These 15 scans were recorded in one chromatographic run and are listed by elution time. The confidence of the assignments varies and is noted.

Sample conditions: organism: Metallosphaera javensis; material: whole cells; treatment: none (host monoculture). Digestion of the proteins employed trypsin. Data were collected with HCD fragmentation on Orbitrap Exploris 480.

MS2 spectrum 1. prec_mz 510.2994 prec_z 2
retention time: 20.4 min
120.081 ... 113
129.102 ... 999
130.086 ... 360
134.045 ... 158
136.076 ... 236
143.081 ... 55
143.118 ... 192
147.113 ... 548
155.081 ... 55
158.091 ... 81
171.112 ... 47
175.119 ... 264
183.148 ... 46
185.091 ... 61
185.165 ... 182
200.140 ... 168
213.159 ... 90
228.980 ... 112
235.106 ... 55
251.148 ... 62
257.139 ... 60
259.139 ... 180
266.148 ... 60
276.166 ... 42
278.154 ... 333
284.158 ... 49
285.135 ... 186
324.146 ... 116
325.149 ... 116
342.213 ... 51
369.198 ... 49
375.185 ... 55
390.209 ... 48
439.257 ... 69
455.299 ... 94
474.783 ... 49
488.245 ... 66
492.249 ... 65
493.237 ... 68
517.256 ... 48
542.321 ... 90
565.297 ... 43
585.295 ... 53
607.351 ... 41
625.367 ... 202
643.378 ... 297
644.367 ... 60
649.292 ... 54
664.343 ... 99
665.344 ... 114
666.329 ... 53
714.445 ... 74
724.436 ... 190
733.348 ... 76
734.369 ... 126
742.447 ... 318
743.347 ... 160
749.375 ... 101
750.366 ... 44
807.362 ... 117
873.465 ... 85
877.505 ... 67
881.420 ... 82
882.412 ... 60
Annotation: 147.113 is y1; 278.154 is y2; 565.297 is y5; 877.505 is y8; 439.257 is y8++; 474.783 is y9++; 143.081 is b2; 342.213 is b4; 455.299 is b5; 542.321 is b6; 643.378 is b7; 742.447 is b8; 129.102 is y1-H2O; 130.086 is y1-NH3; 625.367 is b7-H2O; 724.436 is b8-H2O
Call: AAGK(+14.02)ISTVMK (0.85); other (0.15)
Precursor mass error: -0.2 ppm
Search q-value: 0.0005

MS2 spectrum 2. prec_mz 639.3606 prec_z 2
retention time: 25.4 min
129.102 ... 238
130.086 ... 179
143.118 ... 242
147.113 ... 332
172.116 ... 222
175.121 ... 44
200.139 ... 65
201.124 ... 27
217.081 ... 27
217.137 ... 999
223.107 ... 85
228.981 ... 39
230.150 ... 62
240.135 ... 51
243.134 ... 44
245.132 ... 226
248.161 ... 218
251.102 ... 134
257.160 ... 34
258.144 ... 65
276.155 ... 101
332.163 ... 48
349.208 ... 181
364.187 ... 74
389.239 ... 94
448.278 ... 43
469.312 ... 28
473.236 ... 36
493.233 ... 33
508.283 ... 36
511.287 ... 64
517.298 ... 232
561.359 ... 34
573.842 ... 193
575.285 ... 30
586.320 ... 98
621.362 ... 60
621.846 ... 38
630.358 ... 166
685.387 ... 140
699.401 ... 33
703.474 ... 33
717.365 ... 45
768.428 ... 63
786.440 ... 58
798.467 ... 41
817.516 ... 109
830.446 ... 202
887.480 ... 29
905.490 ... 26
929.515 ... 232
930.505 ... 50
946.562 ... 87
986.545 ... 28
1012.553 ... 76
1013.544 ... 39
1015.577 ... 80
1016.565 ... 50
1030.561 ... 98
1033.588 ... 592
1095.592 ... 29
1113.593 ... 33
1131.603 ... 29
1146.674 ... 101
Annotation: 147.113 is y1; 248.161 is y2; 349.208 is y3; 448.278 is y4; 561.359 is y5; 703.474 is y6; 817.516 is y7; 946.562 is y8; 1033.588 is y9; 517.298 is y9++; 1146.674 is y10; 573.842 is y10++; 245.132 is b2; 332.163 is b3; 717.365 is b6; 830.446 is b7; 929.515 is b8; 1030.561 is b9; 1131.603 is b10; 129.102 is y1-H2O; 130.086 is y1-NH3; 230.150 is y2-H2O; 1015.577 is y9-H2O; 1016.565 is y9-NH3; 1012.553 is b9-H2O; 1013.544 is b9-NH3; 1113.593 is b10-H2O; 217.137 is a2; 630.358 is precursor-H2O++; 201.124 is internal LS; 217.081 is internal SE; 257.160 is internal NK(+14.02); 469.312 is internal NK(+14.02)LV; 473.236 is internal SENK(+14.02)
Call: MLSENK(+14.02)LVTTK (0.90)
Precursor mass error: +0.4 ppm
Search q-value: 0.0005

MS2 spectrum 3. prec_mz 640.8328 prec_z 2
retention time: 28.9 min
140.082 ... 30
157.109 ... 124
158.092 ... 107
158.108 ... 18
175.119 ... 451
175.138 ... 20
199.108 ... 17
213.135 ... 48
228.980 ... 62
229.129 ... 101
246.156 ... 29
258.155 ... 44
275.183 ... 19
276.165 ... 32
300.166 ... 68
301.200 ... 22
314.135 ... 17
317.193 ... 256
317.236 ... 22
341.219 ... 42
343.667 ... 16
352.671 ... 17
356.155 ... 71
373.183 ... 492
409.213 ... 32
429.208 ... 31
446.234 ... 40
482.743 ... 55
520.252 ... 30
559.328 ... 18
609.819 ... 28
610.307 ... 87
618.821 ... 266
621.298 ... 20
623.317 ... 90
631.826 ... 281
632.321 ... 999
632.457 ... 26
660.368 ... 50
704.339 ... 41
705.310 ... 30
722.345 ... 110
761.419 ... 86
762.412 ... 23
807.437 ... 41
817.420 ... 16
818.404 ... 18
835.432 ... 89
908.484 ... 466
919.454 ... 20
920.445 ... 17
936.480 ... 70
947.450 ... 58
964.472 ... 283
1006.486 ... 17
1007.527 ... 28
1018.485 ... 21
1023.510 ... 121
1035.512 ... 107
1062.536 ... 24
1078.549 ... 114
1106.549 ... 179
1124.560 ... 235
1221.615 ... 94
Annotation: nothing assigned
Call: unassigned

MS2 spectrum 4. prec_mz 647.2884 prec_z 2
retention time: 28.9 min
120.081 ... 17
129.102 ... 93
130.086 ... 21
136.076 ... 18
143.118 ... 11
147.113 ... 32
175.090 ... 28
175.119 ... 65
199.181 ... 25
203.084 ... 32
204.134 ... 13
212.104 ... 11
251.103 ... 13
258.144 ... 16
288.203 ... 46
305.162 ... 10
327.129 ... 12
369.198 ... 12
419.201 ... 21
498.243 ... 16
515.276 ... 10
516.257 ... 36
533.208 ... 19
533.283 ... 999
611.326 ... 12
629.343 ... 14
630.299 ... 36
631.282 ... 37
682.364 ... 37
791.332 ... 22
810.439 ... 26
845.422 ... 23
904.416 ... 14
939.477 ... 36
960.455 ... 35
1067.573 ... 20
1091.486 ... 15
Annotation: 175.119 is y1; 369.198 is y3; 498.243 is y4; 611.326 is y5; 682.364 is y6; 845.422 is y7; 960.455 is y8; 1091.486 is y9; 203.084 is b2; 175.090 is a2; 136.076 is Y immonium
Call: MAMN(+0.98)YAIEHGR (0.98)
Precursor mass error: -1.5 ppm
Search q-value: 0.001

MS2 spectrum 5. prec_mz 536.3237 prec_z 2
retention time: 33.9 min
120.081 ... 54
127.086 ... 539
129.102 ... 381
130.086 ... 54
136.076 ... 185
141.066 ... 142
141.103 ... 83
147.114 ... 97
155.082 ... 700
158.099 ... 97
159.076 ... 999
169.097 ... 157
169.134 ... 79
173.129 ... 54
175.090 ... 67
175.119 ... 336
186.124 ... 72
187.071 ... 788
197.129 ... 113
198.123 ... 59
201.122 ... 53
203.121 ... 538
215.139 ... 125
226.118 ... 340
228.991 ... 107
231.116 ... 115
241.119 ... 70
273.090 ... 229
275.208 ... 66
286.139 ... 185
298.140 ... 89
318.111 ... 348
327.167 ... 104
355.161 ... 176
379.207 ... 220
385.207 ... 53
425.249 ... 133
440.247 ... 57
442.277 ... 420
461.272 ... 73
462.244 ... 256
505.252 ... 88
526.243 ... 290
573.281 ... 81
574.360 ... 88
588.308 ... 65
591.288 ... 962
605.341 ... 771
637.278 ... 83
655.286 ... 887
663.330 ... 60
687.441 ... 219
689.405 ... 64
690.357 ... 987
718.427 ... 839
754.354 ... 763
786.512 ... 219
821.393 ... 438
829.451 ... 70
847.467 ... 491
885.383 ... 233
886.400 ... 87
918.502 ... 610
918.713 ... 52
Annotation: 147.114 is y1; 275.208 is y2; 461.272 is y4; 574.360 is y5; 687.441 is y6; 786.512 is y7; 187.071 is b2; 286.139 is b3; 385.207 is b4; 129.102 is y1-H2O; 130.086 is y1-NH3; 159.076 is a2
Call: N(+0.98)AVVILGEKK (0.90)
Precursor mass error: -0.7 ppm
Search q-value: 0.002

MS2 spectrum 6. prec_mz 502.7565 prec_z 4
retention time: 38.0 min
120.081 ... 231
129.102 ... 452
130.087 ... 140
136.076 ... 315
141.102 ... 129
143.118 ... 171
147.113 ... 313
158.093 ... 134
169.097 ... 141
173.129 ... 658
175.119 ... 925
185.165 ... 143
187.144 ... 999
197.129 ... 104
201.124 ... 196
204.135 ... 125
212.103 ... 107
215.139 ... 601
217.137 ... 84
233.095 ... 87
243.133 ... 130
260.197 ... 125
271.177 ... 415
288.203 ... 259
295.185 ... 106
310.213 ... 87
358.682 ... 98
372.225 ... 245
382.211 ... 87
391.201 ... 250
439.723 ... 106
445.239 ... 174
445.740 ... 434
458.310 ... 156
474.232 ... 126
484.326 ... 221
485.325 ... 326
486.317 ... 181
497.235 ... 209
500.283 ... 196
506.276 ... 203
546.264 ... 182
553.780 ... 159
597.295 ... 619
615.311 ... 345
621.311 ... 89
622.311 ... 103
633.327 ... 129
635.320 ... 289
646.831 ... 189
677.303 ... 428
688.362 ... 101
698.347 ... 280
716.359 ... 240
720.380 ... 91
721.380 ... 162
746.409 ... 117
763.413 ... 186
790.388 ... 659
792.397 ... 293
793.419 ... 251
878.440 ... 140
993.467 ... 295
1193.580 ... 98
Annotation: nothing assigned
Call: not identified

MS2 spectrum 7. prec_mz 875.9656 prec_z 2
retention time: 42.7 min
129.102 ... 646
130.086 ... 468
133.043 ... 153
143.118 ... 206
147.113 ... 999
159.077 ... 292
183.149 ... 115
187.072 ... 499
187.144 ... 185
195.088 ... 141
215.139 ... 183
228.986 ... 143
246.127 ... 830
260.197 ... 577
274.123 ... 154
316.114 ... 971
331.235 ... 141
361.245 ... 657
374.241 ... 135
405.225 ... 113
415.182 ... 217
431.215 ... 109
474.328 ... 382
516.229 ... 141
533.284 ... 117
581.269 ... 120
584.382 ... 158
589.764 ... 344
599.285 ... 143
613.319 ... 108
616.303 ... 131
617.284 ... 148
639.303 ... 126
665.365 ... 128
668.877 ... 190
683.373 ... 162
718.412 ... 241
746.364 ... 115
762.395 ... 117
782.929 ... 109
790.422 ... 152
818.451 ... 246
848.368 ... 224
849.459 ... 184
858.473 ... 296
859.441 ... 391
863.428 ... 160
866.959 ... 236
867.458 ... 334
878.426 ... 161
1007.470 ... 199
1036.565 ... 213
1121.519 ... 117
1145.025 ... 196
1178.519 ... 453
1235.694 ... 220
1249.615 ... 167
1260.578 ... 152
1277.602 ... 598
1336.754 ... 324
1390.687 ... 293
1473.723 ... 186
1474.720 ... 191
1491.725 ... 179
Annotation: 147.113 is y1; 260.197 is y2; 361.245 is y3; 474.328 is y4; 1036.565 is y9; 1235.694 is y11; 1336.754 is y12; 668.877 is y12++; 718.412 is y13++; 782.929 is y14++; 818.451 is y15++; 187.072 is b2; 316.114 is b3; 415.182 is b4; 516.229 is b5; 878.426 is b8; 1007.470 is b9; 1121.519 is b10; 589.764 is b11++; 1277.602 is b12; 639.303 is b12++; 1390.687 is b13; 1491.725 is b14; 746.364 is b14++; 129.102 is y1-H2O; 130.086 is y1-NH3; 1260.578 is b12-NH3; 1473.723 is b14-H2O; 1474.720 is b14-NH3; 159.077 is a2; 866.959 is precursor-H2O++; 867.458 is precursor-NH3++; 187.144 is internal LT-CO; 215.139 is internal LT
Call: DAEVTGK(+14.02)YENGVLTLK (0.90)
Precursor mass error: +1.0 ppm
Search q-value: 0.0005

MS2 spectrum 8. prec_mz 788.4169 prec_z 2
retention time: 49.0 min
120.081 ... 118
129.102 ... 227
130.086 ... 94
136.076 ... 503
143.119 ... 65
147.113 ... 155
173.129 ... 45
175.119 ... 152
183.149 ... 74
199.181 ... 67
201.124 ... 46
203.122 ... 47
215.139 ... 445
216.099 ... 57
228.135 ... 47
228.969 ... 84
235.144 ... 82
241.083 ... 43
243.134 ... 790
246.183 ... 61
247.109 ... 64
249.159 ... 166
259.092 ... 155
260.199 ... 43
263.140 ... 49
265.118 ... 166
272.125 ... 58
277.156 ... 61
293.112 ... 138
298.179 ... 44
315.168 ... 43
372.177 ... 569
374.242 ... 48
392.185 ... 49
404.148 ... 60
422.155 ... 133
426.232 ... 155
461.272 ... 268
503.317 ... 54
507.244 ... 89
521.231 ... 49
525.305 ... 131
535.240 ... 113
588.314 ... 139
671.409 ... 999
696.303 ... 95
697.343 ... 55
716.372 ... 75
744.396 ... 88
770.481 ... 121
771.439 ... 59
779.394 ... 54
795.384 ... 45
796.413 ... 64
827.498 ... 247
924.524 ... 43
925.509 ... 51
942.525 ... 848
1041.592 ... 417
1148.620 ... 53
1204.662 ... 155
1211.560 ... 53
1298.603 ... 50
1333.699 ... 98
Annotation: 147.113 is y1; 260.199 is y2; 942.525 is y9; 1041.592 is y10; 1204.662 is y11; 1333.699 is y12; 243.134 is b2; 372.177 is b3; 535.240 is b4; 129.102 is y1-H2O; 130.086 is y1-NH3; 215.139 is a2; 507.244 is a4; 235.144 is internal YV-CO; 263.140 is internal YV; 265.118 is internal EY-CO; 293.112 is internal EY; 392.185 is internal EYV; 136.076 is Y immonium
Call: VE(+14.02)EYVNGVPVSELK (0.40); other (0.60)

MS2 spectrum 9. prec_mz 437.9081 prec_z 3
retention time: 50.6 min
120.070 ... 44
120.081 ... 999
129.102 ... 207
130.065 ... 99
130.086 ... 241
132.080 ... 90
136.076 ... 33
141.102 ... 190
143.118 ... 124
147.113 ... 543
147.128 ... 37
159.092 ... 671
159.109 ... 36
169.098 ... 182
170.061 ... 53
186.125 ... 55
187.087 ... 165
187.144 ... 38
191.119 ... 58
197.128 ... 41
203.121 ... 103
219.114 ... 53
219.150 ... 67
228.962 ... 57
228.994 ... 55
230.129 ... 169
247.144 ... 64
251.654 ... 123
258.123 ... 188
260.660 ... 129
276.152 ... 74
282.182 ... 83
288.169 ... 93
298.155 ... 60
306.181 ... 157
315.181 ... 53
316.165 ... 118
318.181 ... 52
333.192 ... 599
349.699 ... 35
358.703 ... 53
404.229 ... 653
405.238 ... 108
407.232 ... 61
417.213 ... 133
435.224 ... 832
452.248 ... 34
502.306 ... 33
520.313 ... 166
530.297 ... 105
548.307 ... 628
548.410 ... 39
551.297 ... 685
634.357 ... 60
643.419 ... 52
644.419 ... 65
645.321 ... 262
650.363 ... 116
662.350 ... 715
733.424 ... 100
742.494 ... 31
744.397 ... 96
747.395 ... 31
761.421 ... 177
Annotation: 147.113 is y1; 333.192 is y2; 404.229 is y3; 551.297 is y4; 276.152 is y4++; 650.363 is y5; 306.181 is b2; 435.224 is b3; 548.307 is b4; 662.350 is b5; 761.421 is b6; 129.102 is y1-H2O; 130.086 is y1-NH3; 315.181 is y2-H2O; 316.165 is y2-NH3; 288.169 is b2-H2O; 417.213 is b3-H2O; 530.297 is b4-H2O; 645.321 is b5-NH3; 744.397 is b6-NH3; 407.232 is a3; 520.313 is a4; 634.357 is a5; 733.424 is a6; 191.119 is internal FA-CO; 219.114 is internal FA; 219.150 is internal VF-CO; 230.129 is internal AW-CO; 247.144 is internal VF; 258.123 is internal AW; 318.181 is internal VFA; 120.081 is F immonium; 136.076 is Y immonium; 159.092 is W immonium
Call: K(+14.02)YEINVFAWK (0.90)
Precursor mass error: +0.1 ppm
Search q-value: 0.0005

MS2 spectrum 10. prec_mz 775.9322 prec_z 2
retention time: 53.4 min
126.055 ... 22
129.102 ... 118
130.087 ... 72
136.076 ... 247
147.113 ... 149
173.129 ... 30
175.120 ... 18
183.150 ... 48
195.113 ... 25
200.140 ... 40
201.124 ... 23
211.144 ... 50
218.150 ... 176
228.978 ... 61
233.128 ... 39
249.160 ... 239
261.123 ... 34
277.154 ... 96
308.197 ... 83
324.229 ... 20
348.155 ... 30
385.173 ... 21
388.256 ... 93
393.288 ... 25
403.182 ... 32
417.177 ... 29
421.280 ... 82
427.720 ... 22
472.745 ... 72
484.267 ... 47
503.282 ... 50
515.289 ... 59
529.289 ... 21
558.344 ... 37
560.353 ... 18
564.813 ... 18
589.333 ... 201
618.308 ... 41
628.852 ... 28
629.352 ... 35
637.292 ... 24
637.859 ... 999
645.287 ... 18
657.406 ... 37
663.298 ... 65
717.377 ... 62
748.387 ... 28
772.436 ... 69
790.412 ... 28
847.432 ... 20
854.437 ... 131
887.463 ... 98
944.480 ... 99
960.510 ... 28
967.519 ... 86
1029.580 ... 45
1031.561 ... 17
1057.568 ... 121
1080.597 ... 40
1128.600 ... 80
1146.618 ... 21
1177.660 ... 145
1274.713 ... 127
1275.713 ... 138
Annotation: nothing assigned
Call: unidentified

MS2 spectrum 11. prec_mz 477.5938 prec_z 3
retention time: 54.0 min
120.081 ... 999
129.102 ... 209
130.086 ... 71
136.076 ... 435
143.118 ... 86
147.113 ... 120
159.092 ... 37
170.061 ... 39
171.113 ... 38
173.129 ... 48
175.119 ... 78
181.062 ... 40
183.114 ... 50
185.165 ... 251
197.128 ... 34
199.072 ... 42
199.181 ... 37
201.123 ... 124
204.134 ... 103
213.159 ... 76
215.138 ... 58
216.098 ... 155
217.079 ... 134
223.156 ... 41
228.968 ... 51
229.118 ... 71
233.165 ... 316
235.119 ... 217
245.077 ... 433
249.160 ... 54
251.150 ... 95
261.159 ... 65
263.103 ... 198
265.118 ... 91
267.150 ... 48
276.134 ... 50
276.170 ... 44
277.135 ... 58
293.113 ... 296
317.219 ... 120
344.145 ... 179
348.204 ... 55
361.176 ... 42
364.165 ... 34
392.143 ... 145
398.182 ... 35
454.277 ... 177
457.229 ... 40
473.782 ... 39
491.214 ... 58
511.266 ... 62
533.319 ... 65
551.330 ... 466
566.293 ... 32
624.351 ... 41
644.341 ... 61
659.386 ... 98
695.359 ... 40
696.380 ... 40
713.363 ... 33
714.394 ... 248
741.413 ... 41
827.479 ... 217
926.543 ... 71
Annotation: nothing assigned
Call: not identified

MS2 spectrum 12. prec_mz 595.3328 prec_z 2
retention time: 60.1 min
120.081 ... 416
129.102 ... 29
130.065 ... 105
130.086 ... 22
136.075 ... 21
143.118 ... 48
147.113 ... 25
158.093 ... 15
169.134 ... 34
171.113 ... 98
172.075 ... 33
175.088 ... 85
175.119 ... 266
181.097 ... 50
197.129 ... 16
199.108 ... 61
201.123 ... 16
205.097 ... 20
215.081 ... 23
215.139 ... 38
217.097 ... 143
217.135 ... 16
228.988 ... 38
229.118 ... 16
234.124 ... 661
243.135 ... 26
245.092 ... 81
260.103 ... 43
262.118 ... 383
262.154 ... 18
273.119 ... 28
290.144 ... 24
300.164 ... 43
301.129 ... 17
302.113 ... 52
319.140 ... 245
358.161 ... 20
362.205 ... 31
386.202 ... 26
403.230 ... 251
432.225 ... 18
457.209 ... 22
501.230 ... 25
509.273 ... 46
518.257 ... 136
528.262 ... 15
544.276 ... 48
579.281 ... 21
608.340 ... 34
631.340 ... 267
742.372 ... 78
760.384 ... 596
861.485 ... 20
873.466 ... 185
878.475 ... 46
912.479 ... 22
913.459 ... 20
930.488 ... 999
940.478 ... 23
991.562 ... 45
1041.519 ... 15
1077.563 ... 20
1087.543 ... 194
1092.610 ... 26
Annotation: 147.113 is y1; 362.205 is y4; 509.273 is y5; 608.340 is y6; 878.475 is y9; 991.562 is y10; 1092.610 is y11; 199.108 is b2; 129.102 is y1-H2O; 130.086 is y1-NH3; 201.123 is y2-NH3; 181.097 is b2-H2O; 171.113 is a2; 120.081 is F immonium
Call: PTLGNVVFGSAK (0.90)
Precursor mass error: +0.7 ppm
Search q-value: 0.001
Specificity: one end was not made by the enzyme

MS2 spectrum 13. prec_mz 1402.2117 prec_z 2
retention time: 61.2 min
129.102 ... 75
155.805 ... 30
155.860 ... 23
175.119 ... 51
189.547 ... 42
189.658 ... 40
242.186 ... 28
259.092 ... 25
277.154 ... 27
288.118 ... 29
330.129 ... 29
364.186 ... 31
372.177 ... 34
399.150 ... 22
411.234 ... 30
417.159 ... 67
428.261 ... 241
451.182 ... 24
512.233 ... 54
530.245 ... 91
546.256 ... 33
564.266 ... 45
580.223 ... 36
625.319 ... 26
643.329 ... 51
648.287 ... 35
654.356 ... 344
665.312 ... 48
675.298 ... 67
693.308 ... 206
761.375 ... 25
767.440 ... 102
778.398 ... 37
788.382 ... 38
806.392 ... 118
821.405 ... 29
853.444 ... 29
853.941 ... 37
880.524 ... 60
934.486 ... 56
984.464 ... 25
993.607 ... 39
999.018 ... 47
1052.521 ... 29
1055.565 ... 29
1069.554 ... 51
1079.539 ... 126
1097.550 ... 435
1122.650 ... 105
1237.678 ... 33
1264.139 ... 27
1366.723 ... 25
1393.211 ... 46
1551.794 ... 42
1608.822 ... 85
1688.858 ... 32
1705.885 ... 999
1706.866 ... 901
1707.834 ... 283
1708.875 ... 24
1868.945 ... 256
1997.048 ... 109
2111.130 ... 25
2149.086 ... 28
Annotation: 175.119 is y1; 428.261 is y4; 654.356 is y6; 767.440 is y7; 880.524 is y8; 993.607 is y9; 1122.650 is y10; 1237.678 is y11; 1366.723 is y12; 1551.794 is y14; 1608.822 is y15; 1705.885 is y16; 853.444 is y16++; 1868.945 is y17; 1997.048 is y18; 999.018 is y18++; 1055.565 is y19++; 277.154 is b2; 364.186 is b3; 564.266 is b5; 693.308 is b6; 806.392 is b7; 934.486 is b8; 1097.550 is b9; 2149.086 is b19; 411.234 is y4-NH3; 1688.858 is y16-NH3; 546.256 is b5-H2O; 675.298 is b6-H2O; 788.382 is b7-H2O; 1079.539 is b9-H2O; 665.312 is a6; 778.398 is a7; 1069.554 is a9; 1393.211 is precursor-NH3++; 242.186 is internal IK; 259.092 is internal EE; 288.118 is internal SAE; 330.129 is internal AEE; 372.177 is internal EEI; 417.159 is internal SAEE; 451.182 is internal YSAE; 853.941 is y16++ iso1
Call: LYSAEEIKYPGGQEDEILLPEPGVR with an M+1 precursor (0.99)
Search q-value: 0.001

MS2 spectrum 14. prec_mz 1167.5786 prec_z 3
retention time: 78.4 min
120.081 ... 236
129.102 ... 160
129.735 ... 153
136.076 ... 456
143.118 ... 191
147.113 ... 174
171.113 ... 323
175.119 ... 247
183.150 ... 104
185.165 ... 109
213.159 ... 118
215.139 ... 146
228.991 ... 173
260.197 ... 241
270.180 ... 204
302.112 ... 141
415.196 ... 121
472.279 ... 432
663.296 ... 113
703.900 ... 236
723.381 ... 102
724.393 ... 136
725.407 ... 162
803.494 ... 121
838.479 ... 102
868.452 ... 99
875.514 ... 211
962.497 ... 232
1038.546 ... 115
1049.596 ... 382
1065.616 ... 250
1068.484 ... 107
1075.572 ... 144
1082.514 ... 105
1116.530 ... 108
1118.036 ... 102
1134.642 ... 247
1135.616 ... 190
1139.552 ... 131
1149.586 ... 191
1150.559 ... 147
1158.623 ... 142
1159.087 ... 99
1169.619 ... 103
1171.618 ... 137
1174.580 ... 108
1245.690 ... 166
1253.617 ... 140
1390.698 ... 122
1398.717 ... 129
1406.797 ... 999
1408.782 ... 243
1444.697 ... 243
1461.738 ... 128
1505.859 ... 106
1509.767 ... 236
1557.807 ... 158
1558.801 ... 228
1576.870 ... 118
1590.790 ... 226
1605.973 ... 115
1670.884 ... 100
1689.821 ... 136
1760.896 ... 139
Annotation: 175.119 is y1; 725.407 is y6; 838.479 is y7; 1065.616 is y10; 1406.797 is y13; 703.900 is y13++; 1505.859 is y14; 171.113 is b2; 270.180 is b3; 1116.530 is b10; 143.118 is a2; 136.076 is Y immonium
Call: VAVVDW(+15.99)DTDVYM(+15.99)TAYYAVPMIGAVLHTVNVR (0.30); other (0.70)

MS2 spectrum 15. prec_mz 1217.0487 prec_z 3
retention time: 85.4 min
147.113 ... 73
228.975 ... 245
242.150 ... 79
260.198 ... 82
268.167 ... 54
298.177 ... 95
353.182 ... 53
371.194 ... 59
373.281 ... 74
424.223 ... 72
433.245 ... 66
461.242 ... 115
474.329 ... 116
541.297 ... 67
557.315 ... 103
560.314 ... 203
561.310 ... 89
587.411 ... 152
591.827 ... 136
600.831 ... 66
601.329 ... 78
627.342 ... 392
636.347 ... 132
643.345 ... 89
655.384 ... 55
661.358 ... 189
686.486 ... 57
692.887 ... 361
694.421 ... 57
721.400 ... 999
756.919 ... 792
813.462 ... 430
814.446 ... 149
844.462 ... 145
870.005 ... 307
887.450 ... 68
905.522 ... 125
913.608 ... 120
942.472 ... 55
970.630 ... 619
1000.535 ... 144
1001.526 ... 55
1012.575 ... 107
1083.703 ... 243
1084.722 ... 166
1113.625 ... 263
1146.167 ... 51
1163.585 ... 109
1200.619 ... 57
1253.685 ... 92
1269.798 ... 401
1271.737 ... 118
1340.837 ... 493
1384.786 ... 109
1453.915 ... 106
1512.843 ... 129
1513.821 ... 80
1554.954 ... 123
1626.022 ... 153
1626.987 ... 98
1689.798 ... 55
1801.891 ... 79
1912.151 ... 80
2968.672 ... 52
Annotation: nothing assigned
Call: no peptide assigned